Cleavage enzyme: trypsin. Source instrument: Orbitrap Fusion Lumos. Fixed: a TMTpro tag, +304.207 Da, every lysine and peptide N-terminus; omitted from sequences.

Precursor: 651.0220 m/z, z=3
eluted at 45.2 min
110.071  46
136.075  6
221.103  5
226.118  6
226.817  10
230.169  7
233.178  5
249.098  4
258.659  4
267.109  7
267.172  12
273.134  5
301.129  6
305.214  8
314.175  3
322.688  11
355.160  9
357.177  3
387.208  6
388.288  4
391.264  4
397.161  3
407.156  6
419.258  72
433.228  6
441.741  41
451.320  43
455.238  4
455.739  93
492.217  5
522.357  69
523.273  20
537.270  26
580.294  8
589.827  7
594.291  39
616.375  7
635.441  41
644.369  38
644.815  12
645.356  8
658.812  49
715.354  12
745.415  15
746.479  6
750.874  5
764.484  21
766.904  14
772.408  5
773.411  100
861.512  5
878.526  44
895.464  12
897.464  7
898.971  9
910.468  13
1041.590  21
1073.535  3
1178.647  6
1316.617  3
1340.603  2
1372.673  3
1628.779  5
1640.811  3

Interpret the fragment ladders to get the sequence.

The 3+ precursor ion, m/z 651.0220, has neutral mass 1950.044 Da.

y series, reading in from the C-terminus, initial value water plus a proton (19.018):
y1 451.320: +432.302 = K(+304.21)
y2 522.357: +71.037 = A
y3 635.441: +113.084 = L/I
y4 764.484: +129.043 = E
y5 878.526: +114.042 = N
y6 1041.590: +163.064 = Y
y7 1178.647: +137.057 = H
Beyond the last y ion, up to the whole peptide (MH+): 772.40 = residues left unassigned

Series: b; read from: N-terminus; start: a proton (1.007):
b1 419.258: +418.251 = N with the terminal +304.21
b3 644.369: +225.111 = tentatively P + Q, order unknown
b4 773.411: +129.042 = E
b5 910.468: +137.057 = H
b6 1073.535: +163.067 = Y
b8 1316.617: +243.082 = tentatively D + Q, or E + N, or G + W, order unknown
From the end of the b ladder to the whole peptide (MH+, less water): 616.42 = residues left unassigned

These singly charged ions give only part of the sequence: N<225.111>EHYNELAK. Mass does not tell L from I, so L stands for either.

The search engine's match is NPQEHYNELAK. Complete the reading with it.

225.111: PQ, 225.111 by calculation
The whole peptide comes to 1950.046 Da, against 1950.044 measured.

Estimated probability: 99%
Annotated peaks: 451.320 = y1+, 522.357 = y2+, 635.441 = y3+, 764.484 = y4+, 878.526 = y5+, 1041.590 = y6+, 1178.647 = y7+, 589.827 = y7++, 766.904 = y10++, 419.258 = b1+, 644.369 = b3+, 773.411 = b4+, 910.468 = b5+, 455.739 = b5++, 1073.535 = b6+, 537.270 = b6++, 594.291 = b7++, 1316.617 = b8+, 658.812 = b8++, 715.354 = b9++, 750.874 = b10++, 746.479 = y4-H2O+, 391.264 = a1+, 616.375 = a3+, 745.415 = a4+, 226.118 = int. PQ, 249.098 = int. EH-H2O, 267.109 = int. EH, 273.134 = int. HY-CO, 301.129 = int. HY, 355.160 = int. PQE, 357.177 = int. NEL, 407.156 = int. YNE, 492.217 = int. PQEH, 110.071 = immonium H, 136.075 = immonium Y, 305.214 = whole tag